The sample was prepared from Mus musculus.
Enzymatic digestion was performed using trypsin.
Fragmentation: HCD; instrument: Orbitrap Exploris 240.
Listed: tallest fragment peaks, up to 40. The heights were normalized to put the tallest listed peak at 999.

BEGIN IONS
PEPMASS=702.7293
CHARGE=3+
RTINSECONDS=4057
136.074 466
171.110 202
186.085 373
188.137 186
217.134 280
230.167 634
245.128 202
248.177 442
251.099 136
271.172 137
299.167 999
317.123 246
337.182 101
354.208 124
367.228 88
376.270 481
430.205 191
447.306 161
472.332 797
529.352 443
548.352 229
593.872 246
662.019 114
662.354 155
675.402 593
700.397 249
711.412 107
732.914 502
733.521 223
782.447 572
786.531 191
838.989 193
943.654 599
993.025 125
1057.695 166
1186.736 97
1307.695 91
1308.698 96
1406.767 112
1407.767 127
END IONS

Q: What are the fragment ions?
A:
- 376.270: y1+
- 733.521: y2+
- 943.654: y4+
- 472.332: y4++
- 1057.695: y5+
- 529.352: y5++
- 1186.736: y6+
- 593.872: y6++
- 675.402: y7++
- 732.914: y8++
- 782.447: y9++
- 838.989: y10++
- 171.110: b2+
- 299.167: b3+
- 430.205: b4+
- 271.172: a3+
- 186.085: internal-GQ
- 217.134: internal-MI-CO
- 245.128: internal-MI
- 317.123: internal-GQM
- 136.074: Imm-Y
- 230.167: intact tag

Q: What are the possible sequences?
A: LGQMIVDYENPLK[+229.1629]K[+229.1629]
Conf.: 99%

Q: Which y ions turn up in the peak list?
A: y1, y2, y4, y5, y6, y7, y8, y9 and y10.

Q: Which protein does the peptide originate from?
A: Nck-associated protein 1 (Nckap1, P28660), residues 178 to 191.

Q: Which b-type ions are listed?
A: b2, b3 and b4.